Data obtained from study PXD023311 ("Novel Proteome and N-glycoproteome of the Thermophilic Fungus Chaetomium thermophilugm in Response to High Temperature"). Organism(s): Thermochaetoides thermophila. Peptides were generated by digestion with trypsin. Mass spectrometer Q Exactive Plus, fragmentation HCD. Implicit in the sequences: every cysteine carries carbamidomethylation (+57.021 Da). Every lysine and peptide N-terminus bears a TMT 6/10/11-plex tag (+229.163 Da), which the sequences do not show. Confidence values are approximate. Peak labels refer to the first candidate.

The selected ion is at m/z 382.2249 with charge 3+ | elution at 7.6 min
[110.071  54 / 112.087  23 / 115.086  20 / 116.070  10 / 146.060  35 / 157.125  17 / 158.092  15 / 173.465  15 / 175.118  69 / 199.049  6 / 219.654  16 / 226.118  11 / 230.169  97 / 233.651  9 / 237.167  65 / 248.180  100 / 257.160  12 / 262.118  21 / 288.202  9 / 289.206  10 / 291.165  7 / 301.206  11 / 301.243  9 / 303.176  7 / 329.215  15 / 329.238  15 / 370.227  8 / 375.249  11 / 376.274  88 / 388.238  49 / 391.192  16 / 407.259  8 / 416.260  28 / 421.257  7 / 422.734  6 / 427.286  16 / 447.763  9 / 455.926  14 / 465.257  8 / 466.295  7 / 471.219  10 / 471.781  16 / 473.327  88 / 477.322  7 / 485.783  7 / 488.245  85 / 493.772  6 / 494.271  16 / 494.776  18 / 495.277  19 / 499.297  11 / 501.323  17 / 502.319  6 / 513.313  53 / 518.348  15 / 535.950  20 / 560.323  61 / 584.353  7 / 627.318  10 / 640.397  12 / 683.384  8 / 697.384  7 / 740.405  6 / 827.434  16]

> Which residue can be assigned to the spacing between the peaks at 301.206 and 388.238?
The gap amounts to 87.032; the matching residue is serine (S) at residue mass 87.032.

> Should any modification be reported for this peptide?
Negative.

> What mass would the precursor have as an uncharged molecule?
Computed: 1143.653 Da. Method: (m/z − 1.00728) × 3.

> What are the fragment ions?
[(112.087, "immonium R-NH3"), (158.092, "y1-NH3"), (175.118, "y1"), (230.169, "tag ion"), (301.206, "b1"), (329.215, "b4++"), (370.227, "b2-H2O"), (388.238, "b2"), (391.192, "y3"), (421.257, "b6++"), (422.734, "y7++"), (471.219, "y4-NH3"), (473.327, "a3"), (485.783, "b7++"), (488.245, "y4"), (501.323, "b3"), (627.318, "y5-NH3"), (640.397, "b4-NH3"), (740.405, "y6-NH3"), (827.434, "y7-NH3")]

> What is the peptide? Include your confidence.
* ASLRPSER | almost certain, 99%

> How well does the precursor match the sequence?
theoretical_mz=382.2260; error=-3.0 ppm.

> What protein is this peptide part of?
DNA-directed RNA polymerase III subunit RPC6 (CTHT_0055360, G0SBZ7, Chaetomium thermophilum), residues 158 to 165.

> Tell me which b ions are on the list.
b1, b2, b3, b4, b6 and b7.

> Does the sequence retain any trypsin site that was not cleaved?
The peptide contains none.